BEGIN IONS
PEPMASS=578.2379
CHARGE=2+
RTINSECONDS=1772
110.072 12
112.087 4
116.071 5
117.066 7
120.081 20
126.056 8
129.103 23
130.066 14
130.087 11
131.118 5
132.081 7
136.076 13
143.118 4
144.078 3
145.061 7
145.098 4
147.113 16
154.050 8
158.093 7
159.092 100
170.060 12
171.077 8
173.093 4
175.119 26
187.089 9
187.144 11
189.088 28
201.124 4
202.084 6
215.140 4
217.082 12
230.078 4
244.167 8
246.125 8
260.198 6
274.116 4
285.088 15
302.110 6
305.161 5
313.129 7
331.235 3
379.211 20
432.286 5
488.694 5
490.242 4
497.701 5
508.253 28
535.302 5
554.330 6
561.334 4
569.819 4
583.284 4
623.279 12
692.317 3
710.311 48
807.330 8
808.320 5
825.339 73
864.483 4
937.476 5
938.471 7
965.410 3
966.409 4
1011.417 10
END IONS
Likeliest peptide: GSWDSDEGFR (99%)
Molecular formula: C49H66N14O19 | Calculated monoisotopic mass: 1154.4629 Da | Matched intensity: 53% | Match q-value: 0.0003
Ions assigned:
112.087	Imm-R-NH3
117.066	a2
120.081	Imm-F
145.061	b2
158.093	y1-NH3
159.092	Imm-W
175.119	y1
305.161	y2-NH3
313.129	b3-H2O
379.211	y3
490.242	y4-H2O
497.701	y8-NH3 2+
508.253	y4
623.279	y5
710.311	y6
807.330	y7-H2O
808.320	y7-NH3
825.339	y7
1011.417	y8

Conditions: Taxon: Triticum aestivum. Conditions of this sample: material: protoplasts; genotype: transient expression of TaSGT1-GFP; treatment: bait TaSGT1-GFP; time: 16 h after transfection; extract: immunoprecipitation eluate. Enzyme: trypsin. Fragmented by HCD.